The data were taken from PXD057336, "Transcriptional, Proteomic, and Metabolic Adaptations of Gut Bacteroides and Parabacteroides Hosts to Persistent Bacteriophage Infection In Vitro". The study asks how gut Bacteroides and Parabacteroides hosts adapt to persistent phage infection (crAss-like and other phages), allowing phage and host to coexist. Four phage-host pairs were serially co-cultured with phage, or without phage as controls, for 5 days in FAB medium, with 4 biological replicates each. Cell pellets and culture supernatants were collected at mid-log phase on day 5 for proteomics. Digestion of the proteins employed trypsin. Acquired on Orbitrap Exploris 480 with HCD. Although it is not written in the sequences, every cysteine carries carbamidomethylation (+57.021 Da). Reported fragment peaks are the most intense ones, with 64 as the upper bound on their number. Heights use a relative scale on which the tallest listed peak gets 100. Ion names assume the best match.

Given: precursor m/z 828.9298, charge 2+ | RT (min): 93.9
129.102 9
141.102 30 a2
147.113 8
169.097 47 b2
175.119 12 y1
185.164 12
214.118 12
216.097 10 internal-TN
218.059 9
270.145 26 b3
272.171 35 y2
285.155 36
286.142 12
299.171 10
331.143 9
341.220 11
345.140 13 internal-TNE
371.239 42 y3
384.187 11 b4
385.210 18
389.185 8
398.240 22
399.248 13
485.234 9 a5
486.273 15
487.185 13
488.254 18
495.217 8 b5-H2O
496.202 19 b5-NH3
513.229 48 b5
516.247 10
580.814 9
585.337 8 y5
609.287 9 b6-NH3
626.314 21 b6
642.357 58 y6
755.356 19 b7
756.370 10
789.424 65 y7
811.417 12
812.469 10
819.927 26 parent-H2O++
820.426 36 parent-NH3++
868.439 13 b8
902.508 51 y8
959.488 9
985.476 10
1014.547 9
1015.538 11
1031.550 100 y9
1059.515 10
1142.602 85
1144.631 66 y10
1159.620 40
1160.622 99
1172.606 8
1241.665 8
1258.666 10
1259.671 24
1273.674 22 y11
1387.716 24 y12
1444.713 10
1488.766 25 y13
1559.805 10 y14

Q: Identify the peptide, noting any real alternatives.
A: {"PATNEIELFGVDVPR": "99%"}

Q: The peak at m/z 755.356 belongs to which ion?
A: That peak, m/z 755.356, is b7: the first 7 residues (PATNEIE), charge 1+.

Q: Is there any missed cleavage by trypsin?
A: No missed cleavages.

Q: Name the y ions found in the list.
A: y1, y2, y3, y5, y6, y7, y8, y9, y10, y11, y12, y13 and y14.

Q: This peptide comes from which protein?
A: CoA-binding protein (DWW10_08720, A0A412YB08, Bacteroides intestinalis), residues 455 to 469 (not unique: other genes encoding it, 3).